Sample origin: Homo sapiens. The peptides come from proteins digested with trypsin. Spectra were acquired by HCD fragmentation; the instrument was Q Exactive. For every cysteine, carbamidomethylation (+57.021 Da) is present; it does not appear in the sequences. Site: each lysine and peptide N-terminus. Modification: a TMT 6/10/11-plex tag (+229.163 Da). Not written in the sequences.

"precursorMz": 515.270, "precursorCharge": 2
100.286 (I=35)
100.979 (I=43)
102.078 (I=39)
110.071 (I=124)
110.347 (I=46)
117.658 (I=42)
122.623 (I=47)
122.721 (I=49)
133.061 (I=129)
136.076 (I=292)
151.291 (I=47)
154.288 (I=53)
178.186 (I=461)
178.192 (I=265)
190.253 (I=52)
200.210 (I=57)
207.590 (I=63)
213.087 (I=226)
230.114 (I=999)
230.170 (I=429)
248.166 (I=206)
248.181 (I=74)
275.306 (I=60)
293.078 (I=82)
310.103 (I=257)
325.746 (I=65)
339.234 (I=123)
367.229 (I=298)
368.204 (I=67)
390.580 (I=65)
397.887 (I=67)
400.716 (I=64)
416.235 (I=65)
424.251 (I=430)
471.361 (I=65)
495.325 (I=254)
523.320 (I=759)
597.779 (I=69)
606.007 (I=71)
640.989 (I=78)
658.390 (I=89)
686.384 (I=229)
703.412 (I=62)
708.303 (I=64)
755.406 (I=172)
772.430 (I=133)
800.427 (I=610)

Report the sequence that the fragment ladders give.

The precursor has m/z 515.270 and charge 2+, which gives a neutral mass of 1028.525 Da.

b series, reading in from the N-terminus, initial value a proton (1.007):
b1 367.229: +366.222 = H with the terminal +229.16
b2 424.251: +57.022 = G
b3 523.320: +99.069 = V
b4 686.384: +163.064 = Y
b5 800.427: +114.043 = N
From the last b ion up to MH+ less water: 211.10 = perhaps N + P (order unknown)

Result: HGVYN[gap 211.10], incomplete where a mass is shown.

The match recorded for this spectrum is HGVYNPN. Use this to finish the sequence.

211.10 Da is PN, whose residues add up to 211.096.
Calculated mass 1028.524 Da; observed 1028.525 Da.

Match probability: 98%
Ion assignments: 133.06 y1 | 230.11 y2 | 367.23 b1 | 424.25 b2 | 523.32 b3 | 686.38 b4 | 800.43 b5 | 400.72 b5^2+ | 213.09 y2-NH3 | 339.23 a1 | 495.33 a3 | 658.39 a4 | 772.43 a5 | 110.07 H immonium | 136.08 Y immonium | 230.17 tag ion